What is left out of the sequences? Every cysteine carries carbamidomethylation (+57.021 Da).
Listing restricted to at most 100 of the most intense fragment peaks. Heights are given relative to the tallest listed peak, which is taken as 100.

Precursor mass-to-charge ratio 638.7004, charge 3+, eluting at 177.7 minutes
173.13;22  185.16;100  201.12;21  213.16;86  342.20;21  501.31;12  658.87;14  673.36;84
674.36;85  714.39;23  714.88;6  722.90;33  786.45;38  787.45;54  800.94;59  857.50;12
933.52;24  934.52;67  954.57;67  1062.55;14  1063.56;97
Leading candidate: LSIGVQSFQPAKLEALGR (probable, 90%)
Modifications: none
Monoisotopic mass: 1913.0734 Da
Mass error: +3.1 ppm
Matched intensity: 25%
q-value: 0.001
Protein match: Heme chaperone HemW (yggW, Q88CS9)
Location: 133-150
Protein's organism: Pseudomonas putida
Neutral mass: 1913.079 Da
Residues the ladder does not order: L1-S2, G4-V5, S7-Q9, P10-R18
Assigned peaks: 954.57 = y9, 658.87 = y12^2, 722.90 = y13^2, 800.94 = y15^2, 201.12 = b2, 714.39 = y13-17^2, 173.13 = a2
Apparently also in the isolation window: VLEFLGDNVIR [z=2] - 213.16 = b2, 342.20 = b3, 501.31 = y4, 673.36 = y6, 786.45 = y7, 933.52 = y8

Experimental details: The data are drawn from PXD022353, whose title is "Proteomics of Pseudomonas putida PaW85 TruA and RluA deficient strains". Derived from Pseudomonas putida KT2440. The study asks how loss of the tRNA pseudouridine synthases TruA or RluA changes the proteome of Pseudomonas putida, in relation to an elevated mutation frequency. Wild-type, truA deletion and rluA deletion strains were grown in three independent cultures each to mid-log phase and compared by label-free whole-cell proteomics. The sample: strain: PaW85 (KT2440 isogenic); material: whole cells; genotype: wild type; medium: M9 glucose + casamino acids; time: mid-log phase. Protein cleavage by trypsin. The instrument was LTQ Orbitrap XL.